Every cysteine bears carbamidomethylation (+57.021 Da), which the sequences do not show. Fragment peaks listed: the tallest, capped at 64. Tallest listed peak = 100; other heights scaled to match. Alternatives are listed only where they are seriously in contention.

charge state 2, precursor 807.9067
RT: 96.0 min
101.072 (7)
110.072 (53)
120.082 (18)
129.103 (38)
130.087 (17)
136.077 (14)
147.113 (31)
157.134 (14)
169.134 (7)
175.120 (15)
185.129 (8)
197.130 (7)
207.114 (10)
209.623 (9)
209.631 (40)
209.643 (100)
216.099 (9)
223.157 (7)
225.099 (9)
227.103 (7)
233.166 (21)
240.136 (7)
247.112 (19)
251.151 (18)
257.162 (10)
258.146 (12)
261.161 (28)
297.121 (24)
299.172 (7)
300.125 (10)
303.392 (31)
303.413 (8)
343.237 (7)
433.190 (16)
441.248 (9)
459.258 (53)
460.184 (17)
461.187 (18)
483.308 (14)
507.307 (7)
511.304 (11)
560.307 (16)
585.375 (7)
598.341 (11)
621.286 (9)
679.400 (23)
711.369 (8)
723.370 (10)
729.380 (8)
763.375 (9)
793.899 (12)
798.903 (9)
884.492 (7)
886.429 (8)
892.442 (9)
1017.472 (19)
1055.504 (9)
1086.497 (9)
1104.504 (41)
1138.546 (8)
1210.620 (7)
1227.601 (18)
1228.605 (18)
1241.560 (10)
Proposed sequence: LFLHSMYYTPSQK
How sure: secure
Alternatives: none
Mods: none; Calculated monoisotopic mass: 1613.7912 Da; Explained intensity: 54%; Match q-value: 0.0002; Taxon: Drosophila melanogaster; Measured neutral mass: 1613.799 Da; Residues whose order the peaks leave open: L1-F2, P10-Q12
Fragment assignments: 147.11 = y1+; 459.26 = y4+; 560.31 = y5+; 723.37 = y6+; 886.43 = y7+; 1017.47 = y8+; 1104.50 = y9+; 1241.56 = y10+; 621.29 = y10++; 261.16 = b2+; 511.30 = b4+; 598.34 = b5+; 729.38 = b6+; 892.44 = b7+; 1055.50 = b8+; 129.10 = y1-H2O+; 130.09 = y1-NH3+; 257.16 = y2-H2O+; 258.15 = y2-NH3+; 441.25 = y4-H2O+; 1086.50 = y9-H2O+; 711.37 = b6-H2O+; 1138.55 = b9-H2O+; 233.17 = a2+; 483.31 = a4+; 798.90 = precursor-H2O++; 216.10 = internal SQ; 223.16 = internal LH-CO; 225.10 = internal HS; 251.15 = internal LH; 101.07 = Q immonium; 110.07 = H immonium; 120.08 = F immonium; 136.08 = Y immonium

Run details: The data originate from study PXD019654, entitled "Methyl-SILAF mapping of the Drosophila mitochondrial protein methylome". The origin of the sample is Drosophila melanogaster. Proteins were subjected to digestion with trypsin. Fragmentation = HCD.